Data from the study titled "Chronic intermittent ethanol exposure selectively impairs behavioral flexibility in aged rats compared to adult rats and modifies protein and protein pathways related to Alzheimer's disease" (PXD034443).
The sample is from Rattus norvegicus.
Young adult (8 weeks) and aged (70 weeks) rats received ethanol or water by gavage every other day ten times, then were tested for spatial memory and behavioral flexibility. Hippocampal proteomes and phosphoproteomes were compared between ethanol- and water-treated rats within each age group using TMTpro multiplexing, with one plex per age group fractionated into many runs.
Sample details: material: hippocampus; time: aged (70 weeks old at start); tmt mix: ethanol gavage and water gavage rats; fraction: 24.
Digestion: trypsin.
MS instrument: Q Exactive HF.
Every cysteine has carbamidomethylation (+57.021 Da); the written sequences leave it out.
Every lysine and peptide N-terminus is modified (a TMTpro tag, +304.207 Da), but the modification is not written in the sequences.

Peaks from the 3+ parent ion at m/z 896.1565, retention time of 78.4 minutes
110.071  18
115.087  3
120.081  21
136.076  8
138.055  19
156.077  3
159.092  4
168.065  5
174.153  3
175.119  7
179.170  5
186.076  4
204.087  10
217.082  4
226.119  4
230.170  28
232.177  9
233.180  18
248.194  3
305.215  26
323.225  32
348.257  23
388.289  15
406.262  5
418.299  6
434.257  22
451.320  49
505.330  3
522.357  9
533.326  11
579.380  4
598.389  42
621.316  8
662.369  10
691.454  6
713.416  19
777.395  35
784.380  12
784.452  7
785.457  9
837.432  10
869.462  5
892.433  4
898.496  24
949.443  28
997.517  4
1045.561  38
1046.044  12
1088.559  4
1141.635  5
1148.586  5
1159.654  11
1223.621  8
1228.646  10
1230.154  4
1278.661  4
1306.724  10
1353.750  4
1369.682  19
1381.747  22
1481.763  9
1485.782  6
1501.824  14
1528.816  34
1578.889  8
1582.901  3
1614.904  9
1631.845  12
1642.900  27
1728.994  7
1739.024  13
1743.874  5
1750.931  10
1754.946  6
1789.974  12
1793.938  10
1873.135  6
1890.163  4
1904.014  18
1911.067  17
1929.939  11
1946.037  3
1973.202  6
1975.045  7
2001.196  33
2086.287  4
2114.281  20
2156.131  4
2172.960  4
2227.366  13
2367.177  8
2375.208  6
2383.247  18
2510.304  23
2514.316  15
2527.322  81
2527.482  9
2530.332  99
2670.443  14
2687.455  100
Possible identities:
1. EVEDGDKFIFNADFK (0.99)
Elemental formula: C105[13C]21H191N21[15N]6O36
Calculated mass: 2685.4472 Da
Mass error: +0.2 ppm
Cleavages seen: 13 of 14
Protein: Cullin-4A (Cul4a, B2RYJ3)
Protein's organism: Rattus norvegicus
Precursor neutral mass: 2685.448 Da
Order not fixed by the main ion series: G5-D6
Ions assigned:
* 120.081 = imm(F)
* 305.215 = cleaved tag
* 406.262 = a1
* 434.257 = b1
* 451.320 = y1
* 505.330 = a2
* 533.326 = b2
* 598.389 = y2
* 662.369 = b3
* 713.416 = y3
* 777.395 = b4
* 784.452 = y4
* 898.496 = y5
* 949.443 = b6
* 1045.561 = y6
* 1353.750 = a7
* 1381.747 = b7
* 1528.816 = b8